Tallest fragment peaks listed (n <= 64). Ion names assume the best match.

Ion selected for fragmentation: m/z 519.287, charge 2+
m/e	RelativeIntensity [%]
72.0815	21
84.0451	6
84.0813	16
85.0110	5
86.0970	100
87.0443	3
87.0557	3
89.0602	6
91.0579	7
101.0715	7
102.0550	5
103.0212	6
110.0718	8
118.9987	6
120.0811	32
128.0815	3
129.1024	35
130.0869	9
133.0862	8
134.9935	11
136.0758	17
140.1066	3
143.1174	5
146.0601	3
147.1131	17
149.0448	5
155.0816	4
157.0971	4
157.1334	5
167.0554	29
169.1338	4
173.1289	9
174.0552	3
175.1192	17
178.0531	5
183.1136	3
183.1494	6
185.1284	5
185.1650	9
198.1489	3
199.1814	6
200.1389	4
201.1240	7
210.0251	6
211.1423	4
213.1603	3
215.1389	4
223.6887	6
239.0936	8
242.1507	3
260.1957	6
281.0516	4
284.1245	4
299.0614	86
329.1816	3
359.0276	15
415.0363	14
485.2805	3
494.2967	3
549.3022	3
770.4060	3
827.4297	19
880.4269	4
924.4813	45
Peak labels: 147.1131 = y1 +K | 260.1957 = y2 +L | 494.2967 = y4 +SF | 770.4060 = y6 +EF | 827.4297 = y7 +G | 924.4813 = y8 +P | 211.1423 = b2 +LP | 129.1024 = y1-H2O | 130.0869 = y1-NH3 | 183.1494 = a2 | 284.1245 = PGE internal | 84.0451 = imm E-H2O | 84.0813 = imm K-NH3 | 86.0970 = imm L/I | 102.0550 = imm E | 120.0811 = imm F
Best hit: LPGEFSFLK (0.99)
Modified residues: none | Elemental formula: C51H76N10O13 | Calculated mass: 1036.5593 Da | Intensity explained: 43% | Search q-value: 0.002 | From protein: Inhibitory regulator protein IRA1 (IRA1, P18963) | Protein positions: 1977-1985 | Organism: Saccharomyces cerevisiae

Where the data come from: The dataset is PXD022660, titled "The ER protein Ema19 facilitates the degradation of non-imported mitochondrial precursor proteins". Organisms in this study: Chlamydomonas reinhardtii and Saccharomyces cerevisiae. The protein sample was treated with trypsin for digestion. The spectra were recorded on Q Exactive HF. Processing: isotope clusters collapsed and converted to charge 1; other peaks left as measured.